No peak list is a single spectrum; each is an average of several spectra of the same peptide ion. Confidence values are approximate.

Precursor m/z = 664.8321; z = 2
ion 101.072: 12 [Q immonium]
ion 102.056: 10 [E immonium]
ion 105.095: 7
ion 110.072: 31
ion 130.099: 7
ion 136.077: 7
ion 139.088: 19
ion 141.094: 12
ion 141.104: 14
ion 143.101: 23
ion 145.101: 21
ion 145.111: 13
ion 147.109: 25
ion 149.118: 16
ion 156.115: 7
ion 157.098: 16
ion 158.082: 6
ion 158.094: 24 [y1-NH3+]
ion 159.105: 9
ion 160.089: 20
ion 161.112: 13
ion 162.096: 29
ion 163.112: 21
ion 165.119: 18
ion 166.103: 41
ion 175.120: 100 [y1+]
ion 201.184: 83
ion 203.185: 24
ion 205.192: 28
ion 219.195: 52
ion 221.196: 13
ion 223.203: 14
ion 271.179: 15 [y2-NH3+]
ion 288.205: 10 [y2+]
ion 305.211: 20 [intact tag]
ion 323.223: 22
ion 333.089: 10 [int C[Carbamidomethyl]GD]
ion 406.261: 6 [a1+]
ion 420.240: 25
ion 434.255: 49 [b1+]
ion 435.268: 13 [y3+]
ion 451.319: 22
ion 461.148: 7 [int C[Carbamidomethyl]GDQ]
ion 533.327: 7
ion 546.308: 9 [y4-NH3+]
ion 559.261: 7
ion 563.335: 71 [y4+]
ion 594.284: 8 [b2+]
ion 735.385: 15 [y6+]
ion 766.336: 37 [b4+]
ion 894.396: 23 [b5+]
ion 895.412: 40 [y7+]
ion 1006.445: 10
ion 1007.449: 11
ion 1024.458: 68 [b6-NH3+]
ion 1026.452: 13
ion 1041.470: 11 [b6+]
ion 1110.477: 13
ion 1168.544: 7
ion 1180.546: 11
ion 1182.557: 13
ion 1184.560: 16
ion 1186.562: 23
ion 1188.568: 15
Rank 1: [iTRAQ8plex]-EC[Carbamidomethyl]GDQFLR, probability 99%
Modified residues: an iTRAQ 8-plex tag on the N-terminus and carbamidomethylation on C2
Monoisotopic mass: 1327.6497 Da
Intensity explained: 41%
Bond coverage: 6 of 7
Protein match: Uncharacterized protein YehS (yehS, P33355)
Residues the ladder does not order: G3-D4

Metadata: Organism of origin: Escherichia coli. Peptide fragmentation: HCD.